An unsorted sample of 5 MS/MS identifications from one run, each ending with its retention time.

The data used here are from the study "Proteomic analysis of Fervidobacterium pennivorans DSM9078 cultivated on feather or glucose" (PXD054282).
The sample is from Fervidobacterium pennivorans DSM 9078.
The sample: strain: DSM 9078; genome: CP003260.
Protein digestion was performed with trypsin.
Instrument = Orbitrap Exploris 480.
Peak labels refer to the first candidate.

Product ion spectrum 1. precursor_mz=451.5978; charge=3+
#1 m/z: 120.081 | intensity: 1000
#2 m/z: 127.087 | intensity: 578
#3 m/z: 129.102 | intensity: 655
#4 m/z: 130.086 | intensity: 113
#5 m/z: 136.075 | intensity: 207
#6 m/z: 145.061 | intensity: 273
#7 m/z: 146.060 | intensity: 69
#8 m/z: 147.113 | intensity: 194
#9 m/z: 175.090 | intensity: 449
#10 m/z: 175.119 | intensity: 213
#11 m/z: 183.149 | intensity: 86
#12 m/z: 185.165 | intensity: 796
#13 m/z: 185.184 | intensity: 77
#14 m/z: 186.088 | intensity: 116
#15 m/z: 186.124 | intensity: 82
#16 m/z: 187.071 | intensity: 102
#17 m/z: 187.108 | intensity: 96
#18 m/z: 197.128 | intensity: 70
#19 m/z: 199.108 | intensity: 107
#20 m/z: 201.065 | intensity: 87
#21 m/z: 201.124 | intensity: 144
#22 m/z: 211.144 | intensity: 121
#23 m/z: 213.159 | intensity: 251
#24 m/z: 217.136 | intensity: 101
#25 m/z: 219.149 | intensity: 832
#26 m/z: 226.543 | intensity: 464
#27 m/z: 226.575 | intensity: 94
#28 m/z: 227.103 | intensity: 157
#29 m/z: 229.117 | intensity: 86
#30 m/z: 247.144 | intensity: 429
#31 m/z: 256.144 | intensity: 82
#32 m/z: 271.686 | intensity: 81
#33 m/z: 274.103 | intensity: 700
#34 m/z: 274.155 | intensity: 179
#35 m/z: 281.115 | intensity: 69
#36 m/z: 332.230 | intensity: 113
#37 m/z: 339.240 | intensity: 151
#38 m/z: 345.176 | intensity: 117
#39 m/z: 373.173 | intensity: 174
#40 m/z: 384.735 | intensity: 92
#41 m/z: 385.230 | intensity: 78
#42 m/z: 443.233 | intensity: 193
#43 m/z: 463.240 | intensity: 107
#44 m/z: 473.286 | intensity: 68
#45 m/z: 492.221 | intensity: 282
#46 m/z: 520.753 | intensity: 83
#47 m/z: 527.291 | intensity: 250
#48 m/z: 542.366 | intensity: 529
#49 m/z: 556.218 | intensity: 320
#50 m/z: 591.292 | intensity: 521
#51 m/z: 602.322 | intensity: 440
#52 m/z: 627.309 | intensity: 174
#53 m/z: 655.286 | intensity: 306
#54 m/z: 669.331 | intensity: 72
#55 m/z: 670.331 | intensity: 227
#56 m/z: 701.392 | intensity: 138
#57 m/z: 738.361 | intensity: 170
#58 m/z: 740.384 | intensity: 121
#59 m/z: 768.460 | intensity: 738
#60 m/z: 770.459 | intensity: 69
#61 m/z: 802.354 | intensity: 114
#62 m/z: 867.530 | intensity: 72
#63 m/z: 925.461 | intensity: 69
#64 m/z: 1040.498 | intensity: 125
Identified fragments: 147.113 y1, 332.230 y3, 542.366 y5, 271.686 y5++, 768.460 y7, 384.735 y7++, 867.530 y8, 213.159 b2, 129.102 y1-H2O, 130.086 y1-NH3, 186.124 y2-H2O, 187.108 y2-NH3, 185.165 a2, 274.103 internal SGE, 339.240 internal PLK, 373.173 internal VSGE
Plausible peptides:
#1 IVSGEVPEPLKGK (0.99)
Eluted at 37.9 min

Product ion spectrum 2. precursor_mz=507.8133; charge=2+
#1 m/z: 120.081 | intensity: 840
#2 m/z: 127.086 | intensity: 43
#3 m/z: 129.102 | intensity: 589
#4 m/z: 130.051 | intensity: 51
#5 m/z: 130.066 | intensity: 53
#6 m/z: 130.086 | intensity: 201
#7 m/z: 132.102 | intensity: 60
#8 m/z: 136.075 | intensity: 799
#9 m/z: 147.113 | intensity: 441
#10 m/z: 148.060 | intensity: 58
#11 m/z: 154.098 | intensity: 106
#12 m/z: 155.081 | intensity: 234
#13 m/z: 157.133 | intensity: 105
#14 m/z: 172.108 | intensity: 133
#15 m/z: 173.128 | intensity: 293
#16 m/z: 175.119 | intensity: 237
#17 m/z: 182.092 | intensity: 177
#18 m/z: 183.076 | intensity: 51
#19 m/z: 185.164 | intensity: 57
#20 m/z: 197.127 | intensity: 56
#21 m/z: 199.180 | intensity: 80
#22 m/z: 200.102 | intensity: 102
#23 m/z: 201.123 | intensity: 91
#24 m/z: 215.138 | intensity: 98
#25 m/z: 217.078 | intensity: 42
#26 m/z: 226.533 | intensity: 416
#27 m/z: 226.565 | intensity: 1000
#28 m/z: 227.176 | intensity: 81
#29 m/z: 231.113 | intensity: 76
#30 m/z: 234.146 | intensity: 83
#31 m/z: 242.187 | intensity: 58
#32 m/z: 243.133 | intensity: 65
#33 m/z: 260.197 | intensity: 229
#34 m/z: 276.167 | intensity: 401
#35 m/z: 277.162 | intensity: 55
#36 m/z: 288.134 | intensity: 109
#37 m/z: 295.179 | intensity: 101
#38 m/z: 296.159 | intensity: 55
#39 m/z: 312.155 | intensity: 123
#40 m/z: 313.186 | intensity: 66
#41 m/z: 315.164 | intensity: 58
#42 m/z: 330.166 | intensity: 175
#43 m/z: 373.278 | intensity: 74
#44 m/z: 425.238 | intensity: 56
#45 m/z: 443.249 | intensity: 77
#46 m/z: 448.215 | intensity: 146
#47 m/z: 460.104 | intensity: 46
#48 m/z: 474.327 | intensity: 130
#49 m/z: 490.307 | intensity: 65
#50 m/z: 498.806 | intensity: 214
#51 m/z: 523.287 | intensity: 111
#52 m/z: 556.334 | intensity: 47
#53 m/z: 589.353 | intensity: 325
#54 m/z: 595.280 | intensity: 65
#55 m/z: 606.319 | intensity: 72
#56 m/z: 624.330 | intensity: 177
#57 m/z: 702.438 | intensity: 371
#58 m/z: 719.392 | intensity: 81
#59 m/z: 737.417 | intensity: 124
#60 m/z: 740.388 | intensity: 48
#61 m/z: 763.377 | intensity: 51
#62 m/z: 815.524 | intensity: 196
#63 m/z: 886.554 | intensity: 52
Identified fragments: 147.113 y1, 260.197 y2, 373.278 y3, 474.327 y4, 589.353 y5, 295.179 y5++, 702.438 y6, 815.524 y7, 886.554 y8, 200.102 b2, 313.186 b3, 129.102 y1-H2O, 130.086 y1-NH3, 242.187 y2-H2O, 182.092 b2-H2O, 183.076 b2-NH3, 296.159 b3-NH3, 523.287 b5-H2O, 624.330 b6-H2O, 737.417 b7-H2O, 172.108 a2, 498.806 precursor-H2O++, 312.155 internal IDT-H2O, 330.166 internal IDT, 443.249 internal IIDT
Plausible peptides:
#1 QAIIDTLIK (0.99)
Eluted at 68.7 min

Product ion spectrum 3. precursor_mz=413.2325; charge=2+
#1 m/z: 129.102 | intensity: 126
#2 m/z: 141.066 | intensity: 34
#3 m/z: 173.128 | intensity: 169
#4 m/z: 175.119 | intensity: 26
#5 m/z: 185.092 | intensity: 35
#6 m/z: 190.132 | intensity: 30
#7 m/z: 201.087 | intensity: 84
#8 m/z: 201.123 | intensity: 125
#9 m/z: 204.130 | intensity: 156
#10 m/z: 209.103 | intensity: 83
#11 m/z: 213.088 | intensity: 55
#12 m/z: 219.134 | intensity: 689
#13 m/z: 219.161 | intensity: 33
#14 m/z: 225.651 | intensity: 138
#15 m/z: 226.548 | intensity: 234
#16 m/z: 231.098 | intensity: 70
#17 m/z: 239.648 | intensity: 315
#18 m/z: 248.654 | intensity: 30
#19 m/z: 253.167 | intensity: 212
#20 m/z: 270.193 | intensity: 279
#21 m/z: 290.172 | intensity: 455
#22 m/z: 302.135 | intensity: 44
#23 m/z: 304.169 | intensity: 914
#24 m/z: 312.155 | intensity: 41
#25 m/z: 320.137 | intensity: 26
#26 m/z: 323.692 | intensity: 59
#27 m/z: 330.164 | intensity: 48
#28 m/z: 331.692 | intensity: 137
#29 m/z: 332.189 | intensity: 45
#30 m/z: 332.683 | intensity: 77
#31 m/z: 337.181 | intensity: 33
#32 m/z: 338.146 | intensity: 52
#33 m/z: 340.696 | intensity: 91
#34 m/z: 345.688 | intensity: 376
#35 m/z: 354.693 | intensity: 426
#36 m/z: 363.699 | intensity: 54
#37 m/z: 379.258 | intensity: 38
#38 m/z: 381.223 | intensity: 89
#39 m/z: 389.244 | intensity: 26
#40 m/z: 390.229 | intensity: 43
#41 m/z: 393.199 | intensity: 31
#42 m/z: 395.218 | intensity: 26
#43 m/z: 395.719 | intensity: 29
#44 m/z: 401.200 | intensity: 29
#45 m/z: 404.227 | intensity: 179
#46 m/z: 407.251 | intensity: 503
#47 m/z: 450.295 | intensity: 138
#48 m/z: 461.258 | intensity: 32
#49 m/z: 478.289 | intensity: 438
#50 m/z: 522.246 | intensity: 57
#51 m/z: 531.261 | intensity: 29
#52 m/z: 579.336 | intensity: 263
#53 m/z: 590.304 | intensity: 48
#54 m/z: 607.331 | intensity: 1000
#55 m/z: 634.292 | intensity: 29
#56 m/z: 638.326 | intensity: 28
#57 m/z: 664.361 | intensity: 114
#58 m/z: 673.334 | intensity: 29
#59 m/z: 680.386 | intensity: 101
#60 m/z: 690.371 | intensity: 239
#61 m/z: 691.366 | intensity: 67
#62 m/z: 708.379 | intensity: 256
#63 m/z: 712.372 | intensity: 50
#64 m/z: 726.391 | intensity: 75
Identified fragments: 219.134 y2, 712.372 y6, 270.193 b2, 407.251 b3, 478.289 b4, 239.648 b4++, 607.331 b5, 304.169 b5++, 708.379 b6, 354.693 b6++, 201.123 y2-H2O, 330.164 y3-H2O, 401.200 y4-H2O, 253.167 b2-NH3, 389.244 b3-H2O, 390.229 b3-NH3, 461.258 b4-NH3, 590.304 b5-NH3, 690.371 b6-H2O, 345.688 b6-H2O++, 379.258 a3, 450.295 a4, 579.336 a5, 680.386 a6, 404.227 precursor-H2O++, 201.087 internal AE, 209.103 internal HA, 213.088 internal ET-H2O, 231.098 internal ET, 302.135 internal AET, 320.137 internal HAE-H2O, 338.146 internal HAE
Plausible peptides:
#1 LRHAETV (0.99)
Eluted at 13.7 min

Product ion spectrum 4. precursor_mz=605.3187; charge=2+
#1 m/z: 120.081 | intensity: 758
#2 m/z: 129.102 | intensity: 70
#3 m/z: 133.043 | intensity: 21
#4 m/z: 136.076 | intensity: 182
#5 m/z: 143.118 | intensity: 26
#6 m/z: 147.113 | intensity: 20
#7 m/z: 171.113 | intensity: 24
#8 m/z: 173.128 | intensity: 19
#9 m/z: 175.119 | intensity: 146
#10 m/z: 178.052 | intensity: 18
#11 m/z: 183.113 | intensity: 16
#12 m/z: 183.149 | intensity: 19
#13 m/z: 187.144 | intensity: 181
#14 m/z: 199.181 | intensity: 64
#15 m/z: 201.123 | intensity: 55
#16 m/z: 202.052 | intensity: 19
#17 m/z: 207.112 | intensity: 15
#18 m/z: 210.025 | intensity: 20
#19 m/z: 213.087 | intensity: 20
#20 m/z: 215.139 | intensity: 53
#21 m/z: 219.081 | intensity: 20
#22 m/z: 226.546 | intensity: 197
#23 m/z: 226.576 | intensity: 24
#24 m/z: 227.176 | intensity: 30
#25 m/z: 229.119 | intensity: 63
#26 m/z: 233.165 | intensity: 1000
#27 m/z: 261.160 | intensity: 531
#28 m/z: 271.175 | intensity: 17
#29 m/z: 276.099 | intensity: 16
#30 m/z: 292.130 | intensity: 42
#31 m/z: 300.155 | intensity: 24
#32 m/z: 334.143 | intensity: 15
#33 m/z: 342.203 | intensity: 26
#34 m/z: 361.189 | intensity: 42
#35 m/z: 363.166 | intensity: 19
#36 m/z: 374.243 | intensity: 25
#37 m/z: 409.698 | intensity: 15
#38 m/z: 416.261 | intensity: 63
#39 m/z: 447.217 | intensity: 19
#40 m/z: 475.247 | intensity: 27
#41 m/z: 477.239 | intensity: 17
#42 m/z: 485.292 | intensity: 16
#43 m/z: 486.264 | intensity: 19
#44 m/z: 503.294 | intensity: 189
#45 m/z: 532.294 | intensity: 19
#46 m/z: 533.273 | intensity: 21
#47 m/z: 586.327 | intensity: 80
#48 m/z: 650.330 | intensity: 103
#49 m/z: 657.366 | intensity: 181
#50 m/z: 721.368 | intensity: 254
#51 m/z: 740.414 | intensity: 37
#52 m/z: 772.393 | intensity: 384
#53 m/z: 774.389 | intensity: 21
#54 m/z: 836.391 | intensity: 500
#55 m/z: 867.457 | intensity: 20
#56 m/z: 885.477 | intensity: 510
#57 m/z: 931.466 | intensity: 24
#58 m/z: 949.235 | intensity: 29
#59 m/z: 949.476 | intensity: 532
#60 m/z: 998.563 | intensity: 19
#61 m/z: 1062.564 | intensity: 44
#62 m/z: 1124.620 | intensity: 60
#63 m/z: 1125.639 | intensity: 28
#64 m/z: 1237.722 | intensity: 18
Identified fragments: 175.119 y1, 416.261 y4, 503.294 y5, 650.330 y6, 721.368 y7, 361.189 y7++, 836.391 y8, 949.476 y9, 475.247 y9++, 1062.564 y10, 261.160 b2, 374.243 b3, 271.175 y2-NH3, 486.264 y5-NH3, 586.327 y6-CH4SO, 657.366 y7-CH4SO, 772.393 y8-CH4SO, 409.698 y8-H2O++, 885.477 y9-CH4SO, 931.466 y9-H2O, 998.563 y10-CH4SO, 233.165 a2, 199.181 internal LL-CO, 201.123 internal LD-CO, 219.081 internal AM(+15.99), 227.176 internal LL, 229.119 internal LD, 300.155 internal LDA, 342.203 internal LLD, 120.081 F immonium
Plausible peptides:
#1 FLLDAM(+15.99)SGAIR (0.99)
Eluted at 64.3 min

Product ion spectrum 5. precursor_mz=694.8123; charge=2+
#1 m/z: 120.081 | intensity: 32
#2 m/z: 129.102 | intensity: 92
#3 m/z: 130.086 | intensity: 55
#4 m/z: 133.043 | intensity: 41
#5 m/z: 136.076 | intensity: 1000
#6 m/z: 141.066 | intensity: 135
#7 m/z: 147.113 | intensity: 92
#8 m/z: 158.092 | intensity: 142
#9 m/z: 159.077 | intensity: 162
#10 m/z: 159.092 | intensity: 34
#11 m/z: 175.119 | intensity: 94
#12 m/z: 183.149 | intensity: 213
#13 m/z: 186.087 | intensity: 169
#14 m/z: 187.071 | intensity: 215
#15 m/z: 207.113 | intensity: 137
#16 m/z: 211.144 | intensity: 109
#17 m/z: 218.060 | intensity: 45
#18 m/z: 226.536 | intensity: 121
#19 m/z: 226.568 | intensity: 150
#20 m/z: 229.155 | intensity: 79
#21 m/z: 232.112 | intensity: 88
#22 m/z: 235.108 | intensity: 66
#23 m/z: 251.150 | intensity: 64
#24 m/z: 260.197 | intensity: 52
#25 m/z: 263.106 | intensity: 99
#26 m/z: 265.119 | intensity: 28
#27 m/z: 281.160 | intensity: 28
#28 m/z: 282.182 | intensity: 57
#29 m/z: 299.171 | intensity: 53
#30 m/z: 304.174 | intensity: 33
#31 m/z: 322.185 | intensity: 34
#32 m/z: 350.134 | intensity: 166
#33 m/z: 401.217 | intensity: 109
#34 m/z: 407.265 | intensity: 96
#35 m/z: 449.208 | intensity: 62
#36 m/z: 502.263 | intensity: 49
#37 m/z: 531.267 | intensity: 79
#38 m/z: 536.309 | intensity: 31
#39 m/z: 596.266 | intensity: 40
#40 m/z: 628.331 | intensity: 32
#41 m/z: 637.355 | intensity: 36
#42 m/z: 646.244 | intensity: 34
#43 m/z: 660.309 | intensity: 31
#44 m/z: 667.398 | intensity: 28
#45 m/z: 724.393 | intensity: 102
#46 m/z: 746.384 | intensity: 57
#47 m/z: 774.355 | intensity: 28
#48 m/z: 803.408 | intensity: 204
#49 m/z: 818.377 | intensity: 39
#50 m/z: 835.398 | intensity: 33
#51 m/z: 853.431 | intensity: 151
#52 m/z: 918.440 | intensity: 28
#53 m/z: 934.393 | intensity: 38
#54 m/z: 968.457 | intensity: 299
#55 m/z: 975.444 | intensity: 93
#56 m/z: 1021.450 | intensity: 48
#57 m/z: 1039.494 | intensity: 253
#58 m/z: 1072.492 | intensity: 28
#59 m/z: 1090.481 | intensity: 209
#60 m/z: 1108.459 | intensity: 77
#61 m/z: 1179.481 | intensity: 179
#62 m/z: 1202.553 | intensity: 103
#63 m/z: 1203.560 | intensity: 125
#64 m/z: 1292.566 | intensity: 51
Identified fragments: 147.113 y1, 260.197 y2, 407.265 y3, 536.309 y4, 637.355 y5, 724.393 y6, 853.431 y7, 968.457 y8, 1039.494 y9, 1202.553 y10, 187.071 b2, 350.134 b3, 129.102 y1-H2O, 130.086 y1-NH3, 159.077 a2, 207.113 internal YA-CO, 235.108 internal YA, 120.081 F immonium, 136.076 Y immonium, 1203.560 y10 M+1
Plausible peptides:
#1 GEYADESTEFLK (0.99)
Eluted at 54.4 min